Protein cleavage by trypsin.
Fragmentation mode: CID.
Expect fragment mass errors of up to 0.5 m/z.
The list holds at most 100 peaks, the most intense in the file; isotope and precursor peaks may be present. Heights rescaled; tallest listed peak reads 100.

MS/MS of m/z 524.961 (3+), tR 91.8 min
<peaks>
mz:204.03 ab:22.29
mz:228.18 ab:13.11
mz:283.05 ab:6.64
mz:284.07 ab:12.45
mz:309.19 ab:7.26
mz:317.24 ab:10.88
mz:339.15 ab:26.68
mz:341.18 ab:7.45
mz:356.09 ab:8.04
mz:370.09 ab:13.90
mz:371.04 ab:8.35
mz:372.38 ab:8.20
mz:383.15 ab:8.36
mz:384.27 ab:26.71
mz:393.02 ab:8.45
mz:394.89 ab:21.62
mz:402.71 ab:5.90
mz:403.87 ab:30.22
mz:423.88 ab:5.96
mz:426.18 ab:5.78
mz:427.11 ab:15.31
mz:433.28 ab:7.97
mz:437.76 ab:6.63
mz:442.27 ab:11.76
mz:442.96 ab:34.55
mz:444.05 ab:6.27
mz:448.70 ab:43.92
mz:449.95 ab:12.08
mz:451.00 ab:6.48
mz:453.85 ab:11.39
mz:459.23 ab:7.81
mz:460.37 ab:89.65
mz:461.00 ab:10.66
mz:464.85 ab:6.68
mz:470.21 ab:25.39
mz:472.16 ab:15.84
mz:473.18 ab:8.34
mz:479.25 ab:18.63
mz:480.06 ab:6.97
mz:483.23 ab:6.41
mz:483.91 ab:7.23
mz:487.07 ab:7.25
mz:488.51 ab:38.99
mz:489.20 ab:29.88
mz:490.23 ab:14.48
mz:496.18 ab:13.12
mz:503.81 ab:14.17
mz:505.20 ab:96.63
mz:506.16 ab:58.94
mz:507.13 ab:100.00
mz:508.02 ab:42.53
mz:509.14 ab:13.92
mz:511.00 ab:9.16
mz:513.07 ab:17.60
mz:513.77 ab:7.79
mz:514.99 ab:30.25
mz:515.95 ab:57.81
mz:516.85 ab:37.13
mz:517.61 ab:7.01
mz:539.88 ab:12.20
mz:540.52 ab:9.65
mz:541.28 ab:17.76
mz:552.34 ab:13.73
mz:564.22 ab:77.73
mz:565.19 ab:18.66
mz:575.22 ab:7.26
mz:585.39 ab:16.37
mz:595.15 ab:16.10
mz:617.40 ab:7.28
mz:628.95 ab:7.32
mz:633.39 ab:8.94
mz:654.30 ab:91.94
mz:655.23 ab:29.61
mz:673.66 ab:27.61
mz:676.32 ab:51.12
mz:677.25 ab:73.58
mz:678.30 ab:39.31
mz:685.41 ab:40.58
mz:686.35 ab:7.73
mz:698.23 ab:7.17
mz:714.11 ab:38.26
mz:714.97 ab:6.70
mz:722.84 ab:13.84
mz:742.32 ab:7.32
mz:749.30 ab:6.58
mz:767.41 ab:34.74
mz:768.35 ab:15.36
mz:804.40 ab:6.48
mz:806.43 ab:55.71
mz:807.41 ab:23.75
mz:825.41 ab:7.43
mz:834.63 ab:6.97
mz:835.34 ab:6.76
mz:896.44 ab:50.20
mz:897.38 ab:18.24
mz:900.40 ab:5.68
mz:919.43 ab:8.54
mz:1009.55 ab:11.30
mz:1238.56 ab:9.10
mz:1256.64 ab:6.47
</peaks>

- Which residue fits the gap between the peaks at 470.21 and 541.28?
  The step is 71.07; alanine (A) has residue mass 71.04 and matches it.

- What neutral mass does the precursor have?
  Using (m/z − 1.00728) × 3, the mass is 1571.861 Da.

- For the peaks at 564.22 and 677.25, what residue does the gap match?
  They sit 113.03 apart, and that matches leucine or isoleucine (L/I) (residue mass 113.08).

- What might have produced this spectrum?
  AGVLEAILELC(cam)SLGK
Match confidence: 99%

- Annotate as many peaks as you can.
  204.03: y2, 228.18: b3, 317.24: y3, 339.15: y6++, 341.18: b4, 384.27: b8++, 403.87: y7++, 448.70: b9++, 460.37: y8++, 470.21: b5, 505.20: b10++, 541.28: b6, 552.34: y10++, 564.22: y5, 565.19: y5 isotope, 585.39: b11++, 628.95: b12++, 654.30: b7, 655.23: b7 isotope, 673.66: y12++, 676.32: b13-H2O++, 677.25: y6, 678.30: y6 isotope, 685.41: b13++, 714.11: b14++, 722.84: y13++, 742.32: y14-H2O++, 749.30: b8-H2O, 767.41: b8, 768.35: b8 isotope, 806.43: y7, 807.41: y7 isotope, 896.44: b9, 897.38: b9 isotope, 919.43: y8, 1009.55: b10, 1238.56: b12-H2O, 1256.64: b12

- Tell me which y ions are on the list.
  y2, y3, y5, y6, y7, y8, y10, y12 and y13.

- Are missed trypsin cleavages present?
  Zero missed sites.

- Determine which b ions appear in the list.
  b3, b4, b5, b6, b7, b8, b9, b10, b11, b12, b13 and b14.

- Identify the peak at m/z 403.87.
  Identity of m/z 403.87: y7++ - the last 7 residues (ELCSLGK), charge 2+.